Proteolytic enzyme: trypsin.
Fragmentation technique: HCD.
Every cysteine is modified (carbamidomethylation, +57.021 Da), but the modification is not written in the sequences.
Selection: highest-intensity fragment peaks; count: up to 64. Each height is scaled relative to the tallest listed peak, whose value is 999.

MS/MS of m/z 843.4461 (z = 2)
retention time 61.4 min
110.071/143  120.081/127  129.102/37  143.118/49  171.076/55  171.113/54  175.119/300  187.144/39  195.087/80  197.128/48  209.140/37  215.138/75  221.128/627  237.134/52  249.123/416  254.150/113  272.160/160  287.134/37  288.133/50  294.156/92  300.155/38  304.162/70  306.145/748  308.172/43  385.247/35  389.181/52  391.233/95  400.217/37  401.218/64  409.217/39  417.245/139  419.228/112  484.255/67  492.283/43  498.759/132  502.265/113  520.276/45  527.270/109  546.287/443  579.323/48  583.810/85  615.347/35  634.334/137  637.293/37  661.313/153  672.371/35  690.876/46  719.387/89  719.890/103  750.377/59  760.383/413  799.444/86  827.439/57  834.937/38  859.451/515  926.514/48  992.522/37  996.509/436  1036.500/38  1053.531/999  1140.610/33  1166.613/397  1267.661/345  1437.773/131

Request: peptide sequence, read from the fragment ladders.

Neutral precursor mass: 1684.878 Da, from m/z 843.4461 at charge 2+.

y ladder, starting at 19.018 for water plus a proton, read from the C-terminus:
y1 175.119: +156.101 = R
y2 304.162: +129.043 = a mass that would fit E
y3 417.245: +113.083 = L/I
y4 546.287: +129.042 = E
y5 661.313: +115.026 = D
y6 760.383: +99.070 = V
y7 859.451: +99.068 = V
y8 996.509: +137.058 = H
y9 1053.531: +57.022 = G
y10 1166.613: +113.082 = L/I
y11 1267.661: +101.048 = T
y13 1437.773: +170.112 = possibly A + V, or G + L/I
Between the last y ion and the whole peptide (MH+): 248.11 = possibly F + T

Starting from a proton (1.007), the b series reads from the N-terminus:
b2 249.123: +248.116 = possibly F + T
b3 306.145: +57.022 = G
b4 419.228: +113.083 = L/I
b5 520.276: +101.048 = T
b? 827.439: +307.163 = an unread stretch
b? 926.514: +99.075 = V
b? 1140.610: +214.096 = possibly D + V

Together the steps give <gap 248.116>GLTLGHVVDEL<gap 129.043>R, with each open stretch written as its mass. Leu and Ile weigh the same, so both are written L.

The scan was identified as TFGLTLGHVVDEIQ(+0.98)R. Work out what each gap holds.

248.116: TF, 248.116 by calculation
129.043: Q(+0.98), 129.043 by calculation
Calculated mass 1684.878 Da; observed 1684.878 Da.

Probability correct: 0.99
Peak labels:
175.119 → y1+
304.162 → y2+
417.245 → y3+
546.287 → y4+
661.313 → y5+
760.383 → y6+
859.451 → y7+
996.509 → y8+
498.759 → y8++
1053.531 → y9+
527.270 → y9++
1166.613 → y10+
583.810 → y10++
1267.661 → y11+
634.334 → y11++
690.876 → y12++
1437.773 → y13+
719.387 → y13++
249.123 → b2+
306.145 → b3+
419.228 → b4+
520.276 → b5+
827.439 → b8+
926.514 → b9+
1140.610 → b11+
287.134 → y2-NH3+
400.217 → y3-NH3+
1036.500 → y9-NH3+
288.133 → b3-H2O+
401.218 → b4-H2O+
502.265 → b5-H2O+
615.347 → b6-H2O+
672.371 → b7-H2O+
221.128 → a2+
391.233 → a4+
492.283 → a5+
799.444 → a8+
834.937 → parent-NH3++
143.118 → int GL-CO
171.113 → int GL
187.144 → int LT-CO
195.087 → int GH
197.128 → int LT-H2O
209.140 → int HV-CO
215.138 → int LT
237.134 → int HV
254.150 → int GLT-H2O
272.160 → int GLT
294.156 → int GHV
308.172 → int LGH
385.247 → int GLTL
409.217 → int TLGH
110.071 → imm H
120.081 → imm F
719.890 → y13++ iso1